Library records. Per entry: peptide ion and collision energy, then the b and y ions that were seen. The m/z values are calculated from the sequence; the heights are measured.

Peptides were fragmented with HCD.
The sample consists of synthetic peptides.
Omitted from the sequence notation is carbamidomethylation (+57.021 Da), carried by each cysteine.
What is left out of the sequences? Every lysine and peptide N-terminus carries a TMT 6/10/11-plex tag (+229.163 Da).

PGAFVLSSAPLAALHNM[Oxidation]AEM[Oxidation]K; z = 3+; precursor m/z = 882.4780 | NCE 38
1. '376.276','57' "y1"
2. '384.244','10' "b2"
3. '455.282','23' "b3"
4. '523.311','11' "y2"
5. '561.268','14' "y7²⁺"
6. '602.350','49' "b4"
7. '652.354','11' "y3"
8. '701.418','87' "b5"
9. '723.391','19' "y4"
10. '814.502','35' "b6"
11. '831.482','16' "b15²⁺"
12. '888.504','21' "b16²⁺"
13. '901.534','28' "b7"
14. '962.022','11' "b17²⁺"
15. '984.469','9' "y6"
16. '988.567','37' "b8"
17. '1059.604','100' "b9"
18. '1121.528','9' "y7"
19. '1269.740','8' "b11"
20. '1340.778','13' "b12"
21. '1411.815','18' "b13"
22. '1524.899','17' "b14"

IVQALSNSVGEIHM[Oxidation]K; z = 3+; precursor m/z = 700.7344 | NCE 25
1. '330.689','81' "y3²⁺"
2. '343.254','35' "b1"
3. '376.276','50' "y1"
4. '387.231','42' "y4²⁺"
5. '442.323','15' "b2"
6. '451.752','14' "y5²⁺"
7. '480.263','57' "y6²⁺"
8. '523.311','55' "y2"
9. '529.797','14' "y7²⁺"
10. '570.381','13' "b3"
11. '573.313','13' "y8²⁺"
12. '630.334','8' "y9²⁺"
13. '641.418','20' "b4"
14. '660.370','100' "y3"
15. '673.850','11' "y10²⁺"
16. '730.392','6' "y11²⁺"
17. '754.502','36' "b5"
18. '765.911','14' "y12²⁺"
19. '773.454','20' "y4"
20. '789.446','72' "b13²⁺"
21. '829.940','7' "y13²⁺"
22. '841.534','17' "b6"
23. '862.964','31' "b14²⁺"
24. '879.474','29' "y14²⁺"
25. '902.497','10' "y5"
26. '955.577','19' "b7"
27. '959.518','53' "y6"
28. '1042.609','21' "b8"
29. '1058.587','6' "y7"
30. '1141.678','21' "b9"
31. '1198.699','5' "b10"
32. '1327.742','35' "b11"
33. '1440.826','28' "b12"

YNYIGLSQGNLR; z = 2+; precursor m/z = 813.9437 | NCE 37
1. '175.119','100' "y1"
2. '288.203','19' "y2"
3. '393.234','60' "b1"
4. '402.246','8' "y3"
5. '459.267','17' "y4"
6. '479.277','14' "y9²⁺"
7. '507.276','73' "b2"
8. '587.326','8' "y5"
9. '670.340','93' "b3"
10. '674.358','16' "y6"
11. '783.424','52' "b4"
12. '787.442','13' "y7"
13. '840.445','85' "b5"
14. '844.464','77' "y8"
15. '953.529','37' "b6"
16. '957.548','43' "y9"
17. '1040.561','17' "b7"
18. '1120.611','30' "y10"
19. '1225.641','10' "b9"
20. '1234.654','57' "y11"
21. '1339.684','14' "b10"

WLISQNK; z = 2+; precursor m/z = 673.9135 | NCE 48
1. '376.276','20' "y1"
2. '416.250','100' "b1"
3. '490.319','20' "y2"
4. '529.334','56' "b2"
5. '618.377','7' "y3"
6. '642.418','14' "b3"
7. '705.409','23' "y4"
8. '729.450','7' "b4"
9. '818.493','7' "y5"
10. '857.508','2' "b5"
11. '931.577','5' "y6"

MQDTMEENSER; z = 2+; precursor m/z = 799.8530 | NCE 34
1. '175.119','67' "y1"
2. '361.211','44' "b1"
3. '489.269','22' "b2"
4. '505.237','33' "y4"
5. '604.296','100' "b3"
6. '634.279','33' "y5"
7. '705.344','22' "b4"
8. '836.384','22' "b5"
9. '965.427','33' "b6"
10. '995.410','67' "y8"
11. '1094.470','33' "b7"
12. '1110.437','11' "y9"
13. '1238.495','22' "y10"

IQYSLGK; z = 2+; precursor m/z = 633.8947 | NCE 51
1. '343.254','100' "b1"
2. '376.276','20' "y1"
3. '433.297','35' "y2"
4. '471.313','65' "b2"
5. '546.381','9' "y3"
6. '633.413','9' "y4"
7. '634.376','13' "b3"
8. '721.408','8' "b4"
9. '796.477','4' "y5"

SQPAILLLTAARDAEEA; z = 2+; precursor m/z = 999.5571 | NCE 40
1. '317.202','97' "b1"
2. '445.261','100' "b2"
3. '542.314','6' "b3"
4. '613.351','49' "b4"
5. '690.305','6' "y6"
6. '726.435','52' "b5"
7. '732.959','3' "b12²⁺"
8. '761.342','8' "y7"
9. '790.472','9' "b13²⁺"
10. '832.380','9' "y8"
11. '839.519','47' "b6"
12. '890.512','3' "b15²⁺"
13. '933.427','14' "y9"
14. '952.603','24' "b7"
15. '955.033','3' "b16²⁺"
16. '1046.511','17' "y10"
17. '1065.687','8' "b8"
18. '1159.595','16' "y11"
19. '1272.679','20' "y12"
20. '1385.763','8' "y13"
21. '1456.801','7' "y14"
22. '1553.853','41' "y15"
23. '1681.912','3' "y16"

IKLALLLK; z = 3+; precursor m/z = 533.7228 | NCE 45
1. '343.254','28' "b1"
2. '350.760','41' "b2²⁺"
3. '376.276','66' "y1"
4. '407.302','54' "b3²⁺"
5. '442.820','100' "b4²⁺"
6. '489.360','53' "y2"
7. '499.362','50' "b5²⁺"
8. '555.904','23' "b6²⁺"
9. '602.444','34' "y3"
10. '612.446','5' "b7²⁺"
11. '628.957','13' "y7²⁺"
12. '700.512','18' "b2"
13. '715.528','22' "y4"
14. '786.565','21' "y5"
15. '813.596','16' "b3"
16. '884.633','25' "b4"
17. '899.649','11' "y6"
18. '997.717','13' "b5"
19. '1110.802','5' "b6"
20. '1223.885','1' "b7"

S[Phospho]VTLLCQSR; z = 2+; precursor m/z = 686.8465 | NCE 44
1. '175.119','100' "y1"
2. '262.151','22' "y2"
3. '390.210','21' "y3"
4. '397.169','22' "b1"
5. '550.240','23' "y4"
6. '663.324','21' "y5"
7. '710.369','6' "b4"
8. '776.408','14' "y6"
9. '823.453','3' "b5"
10. '877.456','15' "y7"
11. '976.524','8' "y8"

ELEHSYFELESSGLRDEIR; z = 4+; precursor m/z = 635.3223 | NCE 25
1. '175.119','9' "y1"
2. '288.203','35' "y2"
3. '369.703','63' "b4²⁺"
4. '413.219','68' "b5²⁺"
5. '417.246','6' "y3"
6. '494.750','24' "b6²⁺"
7. '516.775','18' "y9²⁺"
8. '568.285','17' "b7²⁺"
9. '581.297','19' "y10²⁺"
10. '601.339','34' "b3"
11. '632.806','25' "b8²⁺"
12. '637.839','25' "y11²⁺"
13. '646.650','6' "y16³⁺"
14. '689.348','8' "b9²⁺"
15. '702.360','46' "y12²⁺"
16. '708.015','11' "b16³⁺"
17. '738.398','10' "b4"
18. '751.029','51' "b17³⁺"
19. '753.869','10' "b10²⁺"
20. '775.894','100' "y13²⁺"
21. '857.426','49' "y14²⁺"
22. '900.942','74' "y15²⁺"

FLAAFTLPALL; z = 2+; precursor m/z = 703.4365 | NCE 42
1. '132.102','4' "y1"
2. '245.186','16' "y2"
3. '377.239','26' "b1"
4. '413.276','7' "y4"
5. '490.323','37' "b2"
6. '561.360','65' "b3"
7. '632.397','100' "b4"
8. '779.465','61' "b5"
9. '880.513','59' "b6"
10. '993.597','17' "b7"

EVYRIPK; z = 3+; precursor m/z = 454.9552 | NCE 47
1. '237.168','8' "y2²⁺"
2. '359.213','100' "b1"
3. '371.760','2' "y4²⁺"
4. '376.276','58' "y1"
5. '389.226','26' "b4²⁺"
6. '453.292','2' "y5²⁺"
7. '458.281','82' "b2"
8. '473.328','97' "y2"
9. '502.826','5' "y6²⁺"
10. '586.413','5' "y3"
11. '621.345','25' "b3"
12. '777.446','2' "b4"

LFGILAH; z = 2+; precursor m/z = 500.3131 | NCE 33
1. '156.077','100' "y1"
2. '227.114','29' "y2"
3. '340.198','5' "y3"
4. '343.254','9' "b1"
5. '490.323','5' "b2"
6. '547.344','23' "b3"
7. '657.372','1' "y6"
8. '660.428','49' "b4"
9. '773.512','45' "b5"
10. '844.549','33' "b6"

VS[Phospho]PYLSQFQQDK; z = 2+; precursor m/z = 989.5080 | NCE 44
1. '329.239','56' "b1"
2. '376.276','100' "y1"
3. '491.303','20' "y2"
4. '496.237','4' "b2"
5. '619.361','16' "y3"
6. '747.420','11' "y4"
7. '756.353','3' "b4"
8. '894.488','13' "y5"
9. '1022.547','2' "y6"
10. '1109.579','6' "y7"